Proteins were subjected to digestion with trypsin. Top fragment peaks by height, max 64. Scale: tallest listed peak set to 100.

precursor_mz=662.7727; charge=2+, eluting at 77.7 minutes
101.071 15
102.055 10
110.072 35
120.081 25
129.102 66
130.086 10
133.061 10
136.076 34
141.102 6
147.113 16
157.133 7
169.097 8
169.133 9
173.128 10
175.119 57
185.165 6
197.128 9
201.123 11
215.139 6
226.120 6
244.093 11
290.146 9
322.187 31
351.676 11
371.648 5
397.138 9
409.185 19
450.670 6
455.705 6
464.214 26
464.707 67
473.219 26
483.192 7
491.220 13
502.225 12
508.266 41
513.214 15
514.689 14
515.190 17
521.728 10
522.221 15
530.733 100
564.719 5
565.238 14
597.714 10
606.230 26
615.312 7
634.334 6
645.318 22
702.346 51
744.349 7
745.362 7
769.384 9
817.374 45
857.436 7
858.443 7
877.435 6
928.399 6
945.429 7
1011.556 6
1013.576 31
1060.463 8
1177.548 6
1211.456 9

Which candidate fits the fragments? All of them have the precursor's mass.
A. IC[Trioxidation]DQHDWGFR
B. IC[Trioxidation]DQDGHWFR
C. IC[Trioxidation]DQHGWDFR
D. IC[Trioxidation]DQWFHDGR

Answer: B
Series b and y, matched ions: 10 for A, 12 for B, 10 for C and 9 for D.

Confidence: high, 90%
Peaks accounted for:
530.733 → y8++
464.707 → y7-NH3++
175.119 → y1
702.346 → y5
817.374 → y6
508.266 → y3
110.072 → imm. H
322.187 → y2
606.230 → y9++
464.214 → y7-H2O++
473.219 → y7++
120.081 → imm. F
522.221 → y8-NH3++
101.071 → imm. Q
244.093 → internal DQ
351.676 → y5++
521.728 → y8-H2O++
597.714 → y9-NH3++
1211.456 → y9
1060.463 → y8
945.429 → y7
928.399 → y7-NH3